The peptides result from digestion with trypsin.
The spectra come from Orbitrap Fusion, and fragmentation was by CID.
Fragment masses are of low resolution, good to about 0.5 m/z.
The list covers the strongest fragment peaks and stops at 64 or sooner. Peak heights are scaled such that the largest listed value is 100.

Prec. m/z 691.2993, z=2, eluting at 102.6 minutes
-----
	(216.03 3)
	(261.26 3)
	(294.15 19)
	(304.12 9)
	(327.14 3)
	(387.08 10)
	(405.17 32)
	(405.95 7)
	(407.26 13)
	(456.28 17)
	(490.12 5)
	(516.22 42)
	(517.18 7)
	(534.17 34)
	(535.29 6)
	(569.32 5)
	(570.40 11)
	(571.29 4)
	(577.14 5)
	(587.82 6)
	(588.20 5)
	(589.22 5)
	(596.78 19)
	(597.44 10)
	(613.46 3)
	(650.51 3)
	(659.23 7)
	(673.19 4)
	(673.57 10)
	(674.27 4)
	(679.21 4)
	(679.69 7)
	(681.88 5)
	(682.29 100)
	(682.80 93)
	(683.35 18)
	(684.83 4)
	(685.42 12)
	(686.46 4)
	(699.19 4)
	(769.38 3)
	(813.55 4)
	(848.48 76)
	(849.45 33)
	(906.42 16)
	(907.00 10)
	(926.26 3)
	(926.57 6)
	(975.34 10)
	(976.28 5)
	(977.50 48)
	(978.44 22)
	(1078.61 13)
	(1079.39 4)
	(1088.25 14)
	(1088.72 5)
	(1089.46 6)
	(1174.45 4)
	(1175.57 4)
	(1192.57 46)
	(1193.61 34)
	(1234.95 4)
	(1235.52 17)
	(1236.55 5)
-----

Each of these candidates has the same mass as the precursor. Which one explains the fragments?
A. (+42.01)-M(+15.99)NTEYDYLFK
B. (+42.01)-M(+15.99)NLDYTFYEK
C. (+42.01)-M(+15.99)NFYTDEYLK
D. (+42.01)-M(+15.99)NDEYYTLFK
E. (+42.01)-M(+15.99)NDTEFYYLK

(+42.01)-M(+15.99)NTEYDYLFK, listed as A. b and y ions matched in the spectrum: 15 for A, 5 for B, 5 for C, 9 for D and 5 for E.

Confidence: 99%
Peak assignments: {"y2": 294.15, "b2": 304.12, "b3-18": 387.08, "b3": 405.17, "y3": 407.26, "b4-18": 516.22, "b4": 534.17, "b4 isotope": 535.29, "y4": 570.40, "y4 isotope": 571.29, "y9(2+)": 596.78, "b5-18": 679.21, "precursor-18(2+)": 682.29, "y5": 685.42, "y5 isotope": 686.46, "y6": 848.48, "y6 isotope": 849.45, "b7": 975.34, "b7 isotope": 976.28, "y7": 977.50, "y7 isotope": 978.44, "y8": 1078.61, "y9-17": 1175.57, "y9": 1192.57, "y9 isotope": 1193.61, "b9": 1235.52, "b9 isotope": 1236.55}